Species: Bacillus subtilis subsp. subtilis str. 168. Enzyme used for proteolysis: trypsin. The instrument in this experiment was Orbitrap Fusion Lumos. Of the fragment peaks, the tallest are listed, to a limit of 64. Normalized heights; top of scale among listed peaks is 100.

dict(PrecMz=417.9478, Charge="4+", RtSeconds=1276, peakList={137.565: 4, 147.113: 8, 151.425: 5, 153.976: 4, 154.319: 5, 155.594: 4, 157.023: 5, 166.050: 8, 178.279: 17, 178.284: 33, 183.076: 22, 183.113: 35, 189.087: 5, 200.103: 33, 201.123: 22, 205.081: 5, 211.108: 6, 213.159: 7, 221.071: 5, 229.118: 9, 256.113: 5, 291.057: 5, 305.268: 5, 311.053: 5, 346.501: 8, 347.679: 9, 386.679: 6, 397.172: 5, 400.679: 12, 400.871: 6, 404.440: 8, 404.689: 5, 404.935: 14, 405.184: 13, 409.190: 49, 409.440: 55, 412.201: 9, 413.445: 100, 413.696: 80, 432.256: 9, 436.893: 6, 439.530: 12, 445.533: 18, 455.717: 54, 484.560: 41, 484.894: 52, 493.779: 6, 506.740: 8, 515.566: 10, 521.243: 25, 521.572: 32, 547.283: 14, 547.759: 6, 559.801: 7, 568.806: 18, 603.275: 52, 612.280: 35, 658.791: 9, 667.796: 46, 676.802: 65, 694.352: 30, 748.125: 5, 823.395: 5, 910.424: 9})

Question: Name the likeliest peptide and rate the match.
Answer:
1) AQVEETTSEFDREK, probability 0.99

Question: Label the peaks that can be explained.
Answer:
- 147.113: y1
- 183.076: b2-17
- 189.087: int TS
- 200.103: b2
- 201.123: int VE-28
- 211.108: int VE-18
- 229.118: int VE
- 347.679: y5^2
- 412.201: y6^2
- 413.445: parent-18^4
- 413.696: parent-18^4 isotope
- 432.256: y3
- 455.717: y7^2
- 547.283: y4
- 547.759: y9-18^2
- 612.280: y10-18^2
- 676.802: y11-18^2
- 694.352: y5
- 823.395: y6
- 910.424: y7

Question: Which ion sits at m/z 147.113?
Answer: The identity of the m/z 147.113 peak is y1: the last residue (K), charge 1+.

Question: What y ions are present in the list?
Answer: y1, y3, y4, y5, y6 and y7.

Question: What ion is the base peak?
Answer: That's parent-18^4 at m/z 413.445, in other words the whole peptide after loss of water.